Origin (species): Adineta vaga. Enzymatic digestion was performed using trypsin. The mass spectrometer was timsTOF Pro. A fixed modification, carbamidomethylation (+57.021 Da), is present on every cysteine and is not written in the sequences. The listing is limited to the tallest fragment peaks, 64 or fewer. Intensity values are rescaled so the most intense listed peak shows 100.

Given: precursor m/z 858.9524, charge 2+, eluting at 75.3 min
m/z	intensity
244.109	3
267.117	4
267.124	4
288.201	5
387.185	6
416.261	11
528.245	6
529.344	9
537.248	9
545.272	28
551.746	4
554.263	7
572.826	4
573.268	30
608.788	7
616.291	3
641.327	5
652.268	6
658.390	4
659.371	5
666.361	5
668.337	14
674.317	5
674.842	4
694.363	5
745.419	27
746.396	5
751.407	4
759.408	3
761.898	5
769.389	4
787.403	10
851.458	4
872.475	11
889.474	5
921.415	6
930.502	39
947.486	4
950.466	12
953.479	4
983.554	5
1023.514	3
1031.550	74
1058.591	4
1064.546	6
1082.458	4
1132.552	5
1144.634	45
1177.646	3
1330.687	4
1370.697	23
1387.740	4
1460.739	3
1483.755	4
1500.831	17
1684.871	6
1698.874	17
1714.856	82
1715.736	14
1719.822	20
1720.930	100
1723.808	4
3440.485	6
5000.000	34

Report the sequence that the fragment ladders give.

The precursor is at m/z 858.9524, its charge is 2+, and its neutral mass is 1715.890 Da.

y series, read from the C-terminus, beginning at water plus a proton (19.018):
y2 288.201: +269.183 = perhaps L/I + R (order unknown)
y3 416.261: +128.060 = Q
y4 529.344: +113.083 = L/I
y5 658.390: +129.046 = E
y6 745.419: +87.029 = S
y8 930.502: +185.083 = perhaps A + N, or G + Q (order unknown)
y9 1031.550: +101.048 = T
y10 1144.634: +113.084 = L/I
y12 1387.740: +243.106 = perhaps D + K, or G + W (order unknown)
y13 1500.831: +113.091 = L/I
MH+ exceeds the last y ion by 216.07, corresponding to perhaps D + T, or E + S (order unknown)

b ions, from the N-terminus, starting at a proton (1.007):
b ion 387.185: +386.178 = an unassigned stretch
b ion 573.268: +186.083 = W
b ion 787.403: +214.135 = perhaps L/I + T (order unknown)

Joining the ladders at b 387.185 and y 1387.740: 57.02 = G

Together the steps give (216.07 Da)LGWLT(185.083 Da)SELQ(269.183 Da), with each open stretch written as its mass. L = Leu or Ile.

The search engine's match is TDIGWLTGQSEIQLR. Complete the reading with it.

Gap 216.07 -> TD (216.075)
Gap 185.083 -> GQ (185.080)
Gap 269.183 -> LR (269.185)
The whole peptide comes to 1715.884 Da, against 1715.890 measured.

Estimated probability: 0.99
Interpreted peaks: 288.20 y2, 416.26 y3, 529.34 y4, 658.39 y5, 745.42 y6, 930.50 y8, 1031.55 y9, 1144.63 y10, 572.83 y10 2+, 1330.69 y11, 1387.74 y12, 694.36 y12 2+, 1500.83 y13, 387.19 b4, 573.27 b5, 787.40 b7, 1370.70 y12-NH3, 668.34 b6-H2O, 769.39 b7-H2O, 545.27 a5, 759.41 a7, 244.11 int GW